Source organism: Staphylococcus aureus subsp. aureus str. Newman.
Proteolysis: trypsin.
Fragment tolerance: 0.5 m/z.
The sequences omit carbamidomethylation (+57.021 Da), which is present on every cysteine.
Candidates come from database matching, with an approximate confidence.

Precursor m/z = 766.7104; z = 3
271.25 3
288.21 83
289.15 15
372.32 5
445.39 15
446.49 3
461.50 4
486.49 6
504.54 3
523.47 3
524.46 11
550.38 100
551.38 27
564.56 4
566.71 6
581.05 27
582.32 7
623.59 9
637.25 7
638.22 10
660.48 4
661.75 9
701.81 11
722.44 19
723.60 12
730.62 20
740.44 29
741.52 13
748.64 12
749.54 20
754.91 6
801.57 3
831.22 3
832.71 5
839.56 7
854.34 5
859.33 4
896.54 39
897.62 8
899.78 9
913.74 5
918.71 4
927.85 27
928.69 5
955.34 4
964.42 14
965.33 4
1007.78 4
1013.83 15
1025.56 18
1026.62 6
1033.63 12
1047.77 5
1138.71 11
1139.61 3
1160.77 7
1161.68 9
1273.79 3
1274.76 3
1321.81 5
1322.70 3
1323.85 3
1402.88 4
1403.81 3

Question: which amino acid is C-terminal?
K (lysine).

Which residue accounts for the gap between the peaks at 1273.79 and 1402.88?
Difference 129.09, in line with glutamate (E) (residue mass 129.04).

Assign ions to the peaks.
445.39 = y4 | 582.32 = y5 +H | 740.44 = y7 +GT | 839.56 = y8 +V | 896.54 = y9 +G | 1025.56 = y10 +E | 1138.71 = y11 +I | 749.54 = y14²⁺ +DMI | 831.22 = y15²⁺ +Y | 899.78 = y16²⁺ +H | 964.42 = y17²⁺ +E | 1013.83 = y18²⁺ +V | 372.32 = b4 | 801.57 = b7 +EHY | 524.46 = b9²⁺ +DM | 581.05 = b10²⁺ +I | 1273.79 = b11 +I | 1402.88 = b12 +E | 701.81 = b12²⁺ | 730.62 = b13²⁺ +G | 927.85 = b17²⁺ | 722.44 = y7-H2O | 446.49 = y4 isotope | 723.60 = y7-H2O isotope | 741.52 = y7 isotope | 897.62 = y9 isotope | 1026.62 = y10 isotope | 1139.61 = y11 isotope | 1274.76 = b11 isotope | 1403.81 = b12 isotope

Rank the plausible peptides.
SGKVEHYDMIIEGVGTHPNSK, 99%

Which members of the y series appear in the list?
y4, y5, y7, y8, y9, y10, y11, y14, y15, y16, y17 and y18.